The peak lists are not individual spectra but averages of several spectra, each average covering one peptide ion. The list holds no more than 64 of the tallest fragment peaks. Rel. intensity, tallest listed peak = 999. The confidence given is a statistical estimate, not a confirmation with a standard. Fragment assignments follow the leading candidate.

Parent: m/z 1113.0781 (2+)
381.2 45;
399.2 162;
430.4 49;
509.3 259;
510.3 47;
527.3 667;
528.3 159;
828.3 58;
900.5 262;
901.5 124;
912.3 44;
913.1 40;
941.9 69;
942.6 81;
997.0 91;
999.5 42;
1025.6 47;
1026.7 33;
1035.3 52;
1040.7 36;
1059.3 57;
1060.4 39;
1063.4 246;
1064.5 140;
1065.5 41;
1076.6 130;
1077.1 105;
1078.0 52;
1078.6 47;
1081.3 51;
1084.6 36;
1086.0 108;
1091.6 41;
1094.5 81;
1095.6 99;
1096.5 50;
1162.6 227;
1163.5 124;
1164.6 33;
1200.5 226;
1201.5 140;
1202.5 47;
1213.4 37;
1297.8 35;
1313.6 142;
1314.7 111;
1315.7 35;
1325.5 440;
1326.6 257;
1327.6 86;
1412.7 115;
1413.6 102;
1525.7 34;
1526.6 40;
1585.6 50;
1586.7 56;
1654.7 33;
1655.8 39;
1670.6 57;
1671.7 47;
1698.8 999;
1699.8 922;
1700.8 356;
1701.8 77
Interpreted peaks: y4 430.4, y5-H2O 509.3, y5 527.3, y5 iso1 528.3, y8 900.5, y8 iso1 901.5, b9 912.3, y16++ 941.9, y17++ 999.5, b10 1025.6, b10 iso1 1026.7, y9 1063.4, y9 iso1 1064.5, y19++ 1084.6, b11 1162.6, b11 iso1 1163.5, y10 1200.5, y10 iso1 1201.5, y11 1313.6, y11 iso1 1314.7, b12 1325.5, b12 iso1 1326.6, y12 1412.7, y12 iso1 1413.6, y13 1525.7, b14 1585.6, b14 iso1 1586.7, y14 1654.7, y14 iso1 1655.8, b15 1698.8, b15 iso1 1699.8
Peptide candidates:
* GVADLDEIVLHYPYIPPGEK | firm
Mods: none
Molecular formula: C104H157N23O31
Calculated monoisotopic mass: 2224.1416 Da
Matched intensity: 72%
Species: Rattus norvegicus
Stretches of unproven order: V2-A3, L5-D6, P13-Y14, P17-K20

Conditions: Species: Rattus norvegicus. Peptides were fragmented with CID. Fragment m/z values are accurate only to about 0.5.